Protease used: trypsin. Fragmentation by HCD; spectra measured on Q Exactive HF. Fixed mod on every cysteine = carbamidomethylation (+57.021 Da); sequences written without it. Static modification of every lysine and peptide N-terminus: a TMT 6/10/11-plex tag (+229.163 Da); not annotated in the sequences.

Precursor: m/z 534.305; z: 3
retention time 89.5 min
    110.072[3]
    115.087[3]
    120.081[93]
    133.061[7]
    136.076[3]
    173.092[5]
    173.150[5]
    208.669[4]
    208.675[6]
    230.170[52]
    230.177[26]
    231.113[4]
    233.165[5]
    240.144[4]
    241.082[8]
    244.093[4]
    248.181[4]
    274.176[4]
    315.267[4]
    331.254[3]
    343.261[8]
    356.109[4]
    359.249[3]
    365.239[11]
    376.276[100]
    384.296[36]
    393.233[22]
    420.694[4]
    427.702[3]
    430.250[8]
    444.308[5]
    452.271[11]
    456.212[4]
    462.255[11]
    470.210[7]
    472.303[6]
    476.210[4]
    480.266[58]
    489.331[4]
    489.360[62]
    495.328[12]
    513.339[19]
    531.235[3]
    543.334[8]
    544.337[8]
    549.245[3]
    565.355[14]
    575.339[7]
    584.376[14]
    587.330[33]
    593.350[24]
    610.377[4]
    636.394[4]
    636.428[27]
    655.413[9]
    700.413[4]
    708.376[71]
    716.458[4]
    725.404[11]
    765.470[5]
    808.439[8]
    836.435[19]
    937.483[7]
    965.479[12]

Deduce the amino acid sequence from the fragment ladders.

The precursor sits at m/z 534.305 with charge 3+, so the neutral mass is 1599.893 Da.

y ladder from the C-terminus, baseline water + proton = 19.018:
y1 376.276: +357.258 = K(+229.16)
y2 489.360: +113.084 = L/I
y3 636.428: +147.068 = F
y4 765.470: +129.042 = E
Intact peptide (MH+) less the final y ion: 835.43 = residues left unassigned

b series | from N-terminus | start H+ (1.007):
b1 393.233: +392.226 = Y with the terminal +229.16
b2 480.266: +87.033 = S
b3 593.350: +113.084 = L/I
b4 708.376: +115.026 = D
b5 836.435: +128.059 = Q
b6 965.479: +129.044 = E
Last b ion to whole peptide (MH+, less water): 617.41 = residues left unassigned

It matches YSIDQEFLK, which is 1599.891 Da by calculation. These steps cannot tell L from I.

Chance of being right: 0.99
Explained peaks: 120.081 = imm. F, 136.076 = imm. Y, 230.170 = whole tag, 244.093 = int(DQ), 359.249 = y1-NH3, 365.239 = a1, 376.276 = y1, 393.233 = b1, 452.271 = a2, 462.255 = b2-H2O, 480.266 = b2, 489.360 = y2, 565.355 = a3, 575.339 = b3-H2O, 593.350 = b3, 636.428 = y3, 708.376 = b4, 765.470 = y4, 808.439 = a5, 836.435 = b5, 937.483 = a6, 965.479 = b6